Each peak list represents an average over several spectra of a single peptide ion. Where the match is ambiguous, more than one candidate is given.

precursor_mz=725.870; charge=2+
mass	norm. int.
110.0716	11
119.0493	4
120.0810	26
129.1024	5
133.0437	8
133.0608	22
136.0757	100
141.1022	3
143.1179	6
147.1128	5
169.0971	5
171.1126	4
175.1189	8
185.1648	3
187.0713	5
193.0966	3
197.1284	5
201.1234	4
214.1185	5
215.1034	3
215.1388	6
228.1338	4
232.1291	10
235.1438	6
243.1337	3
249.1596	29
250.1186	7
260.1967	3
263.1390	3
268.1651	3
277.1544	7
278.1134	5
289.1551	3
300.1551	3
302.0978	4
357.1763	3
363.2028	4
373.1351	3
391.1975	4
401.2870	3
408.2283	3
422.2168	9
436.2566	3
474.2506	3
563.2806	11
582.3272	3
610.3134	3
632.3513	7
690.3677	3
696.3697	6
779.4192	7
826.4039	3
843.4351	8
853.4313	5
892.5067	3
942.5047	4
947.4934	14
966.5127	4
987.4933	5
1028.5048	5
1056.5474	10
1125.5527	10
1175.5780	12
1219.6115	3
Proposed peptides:
- APVSVQNFVNYVN - 99%
Elemental formula: C66H99N17O20 | Theoretical neutral mass: 1449.7252 Da | Explained intensity: 51% | Cleavages seen: 9 of 12
What each peak is: 133.0608 (y1 +N); 232.1291 (y2 +V); 169.0971 (b2 +AP); 268.1651 (b3 +V); 582.3272 (b6 +SVQ); 696.3697 (b7 +N); 843.4351 (b8 +F); 942.5047 (b9 +V); 1056.5474 (b10 +N); 1219.6115 (b11 +Y); 214.1185 (y2-H2O); 215.1034 (y2-NH3); 436.2566 (b5-H2O); 826.4039 (b8-NH3); 141.1022 (a2); 197.1284 (internal PV); 228.1338 (internal VQ); 235.1438 (internal YV-CO); 250.1186 (internal NY-CO); 263.1390 (internal YV); 278.1134 (internal NY); 120.0810 (imm. F); 136.0757 (imm. Y)

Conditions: Biological source: Escherichia coli. Acquired with HCD fragmentation.